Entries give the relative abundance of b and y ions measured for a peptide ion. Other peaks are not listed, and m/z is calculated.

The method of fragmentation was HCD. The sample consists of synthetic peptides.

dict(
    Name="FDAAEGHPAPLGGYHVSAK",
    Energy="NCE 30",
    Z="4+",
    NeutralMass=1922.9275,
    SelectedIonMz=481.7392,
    peakList=[(147.11, 31, "y1"), (218.15, 6, "y2"), (263.10, 96, "b2"), (271.16, 14, "y5++"), (305.18, 18, "y3"), (334.14, 12, "b3"), (352.69, 5, "y6++"), (381.20, 9, "y7++"), (399.55, 9, "y12+++"), (404.25, 20, "y4"), (409.71, 24, "y8++"), (445.24, 5, "y13+++"), (464.25, 14, "y14+++"), (507.26, 32, "y15+++"), (514.78, 100, "y10++"), (530.94, 45, "y16+++"), (541.31, 25, "y5"), (550.30, 16, "y11++"), (554.62, 90, "y17+++"), (592.96, 44, "y18+++"), (598.82, 43, "y12++"), (667.35, 7, "y13++"), (695.86, 8, "y14++"), (760.39, 27, "y15++"), (761.39, 26, "y7"), (795.90, 43, "y16++"), (818.42, 70, "y8"), (931.50, 19, "y9"), (1028.55, 25, "y10"), (1196.64, 19, "y12")]
)

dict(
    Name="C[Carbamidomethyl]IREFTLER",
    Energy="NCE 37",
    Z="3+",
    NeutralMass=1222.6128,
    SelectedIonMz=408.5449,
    peakList=[(175.12, 100, "y1"), (209.13, 2, "y3++"), (215.62, 5, "b3++"), (274.12, 5, "b2"), (280.14, 6, "b4++"), (304.16, 59, "y2"), (417.25, 77, "y3"), (430.22, 27, "b3"), (475.76, 19, "y7++"), (518.29, 54, "y4"), (532.30, 18, "y8++"), (559.27, 32, "b4"), (665.36, 10, "y5"), (706.33, 10, "b5"), (794.40, 7, "y6"), (807.38, 2, "b6")]
)

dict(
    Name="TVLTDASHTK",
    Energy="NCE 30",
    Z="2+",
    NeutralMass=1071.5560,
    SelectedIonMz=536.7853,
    peakList=[(147.11, 3, "y1"), (201.12, 65, "b2"), (248.16, 4, "y2"), (314.21, 8, "b3"), (329.66, 1, "y6++"), (380.19, 6, "y7++"), (385.22, 6, "y3"), (415.26, 1, "b4"), (436.73, 17, "y8++"), (472.25, 6, "y4"), (486.26, 4, "y9++"), (543.29, 12, "y5"), (658.32, 22, "y6"), (759.36, 56, "y7"), (872.45, 100, "y8"), (971.52, 1, "y9")]
)

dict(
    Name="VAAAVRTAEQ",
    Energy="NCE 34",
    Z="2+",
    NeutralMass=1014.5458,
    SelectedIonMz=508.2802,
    peakList=[(147.08, 20, "y1"), (171.11, 58, "b2"), (242.15, 19, "b3"), (276.12, 2, "y2"), (313.19, 5, "b4"), (412.26, 1, "b5"), (423.23, 1, "y8++"), (448.20, 1, "y4"), (568.36, 3, "b6"), (604.30, 15, "y5"), (669.40, 2, "b7"), (703.37, 27, "y6"), (740.44, 5, "b8"), (774.41, 39, "y7"), (845.45, 100, "y8"), (869.48, 14, "b9"), (916.48, 44, "y9")]
)